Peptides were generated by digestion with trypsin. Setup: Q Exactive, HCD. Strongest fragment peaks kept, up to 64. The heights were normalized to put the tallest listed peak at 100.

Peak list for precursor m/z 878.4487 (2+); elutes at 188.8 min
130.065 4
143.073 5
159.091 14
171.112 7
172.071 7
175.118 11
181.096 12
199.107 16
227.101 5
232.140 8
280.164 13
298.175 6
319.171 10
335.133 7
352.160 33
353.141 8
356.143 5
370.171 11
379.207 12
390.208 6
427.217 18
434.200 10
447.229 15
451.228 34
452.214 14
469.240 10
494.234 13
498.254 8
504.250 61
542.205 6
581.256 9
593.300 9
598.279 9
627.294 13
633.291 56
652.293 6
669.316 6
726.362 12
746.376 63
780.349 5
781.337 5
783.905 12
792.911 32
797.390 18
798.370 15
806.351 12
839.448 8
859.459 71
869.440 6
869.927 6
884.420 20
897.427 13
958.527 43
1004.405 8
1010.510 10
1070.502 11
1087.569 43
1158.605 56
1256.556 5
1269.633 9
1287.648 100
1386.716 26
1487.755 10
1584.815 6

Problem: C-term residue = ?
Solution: Arginine (R)

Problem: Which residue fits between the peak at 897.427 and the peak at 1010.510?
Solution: They sit 113.083 apart, and that matches leucine or isoleucine (L/I) (residue mass 113.084).

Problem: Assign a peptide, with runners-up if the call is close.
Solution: GNPTVEAEVLLEGGASGR [99%]

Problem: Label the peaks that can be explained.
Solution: 171.112 -> internal PT-CO, 172.071 -> b2, 175.118 -> y1, 181.096 -> internal PT-H2O, 199.107 -> internal PT, 232.140 -> y2, 280.164 -> internal PTV-H2O, 298.175 -> internal PTV, 319.171 -> y3, 352.160 -> b4-H2O, 353.141 -> b4-NH3, 370.171 -> b4, 390.208 -> y4, 427.217 -> internal PTVE, 447.229 -> y5, 451.228 -> b5-H2O, 452.214 -> b5-NH3, 469.240 -> b5, 498.254 -> internal PTVEA, 504.250 -> y6, 581.256 -> b6-NH3, 598.279 -> b6, 627.294 -> internal PTVEAE, 633.291 -> y7, 652.293 -> b7-NH3, 669.316 -> b7, 746.376 -> y8, 780.349 -> b8-H2O, 781.337 -> b8-NH3, 783.905 -> y16-H2O^2, 792.911 -> y16^2, 859.459 -> y9, 869.440 -> prec-H2O^2, 869.927 -> prec-NH3^2, 897.427 -> b9, 958.527 -> y10, 1010.510 -> b10, 1087.569 -> y11, 1158.605 -> y12, 1269.633 -> y13-H2O, 1287.648 -> y13, 1386.716 -> y14, 1487.755 -> y15, 1584.815 -> y16

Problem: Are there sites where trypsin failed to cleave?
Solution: There are none.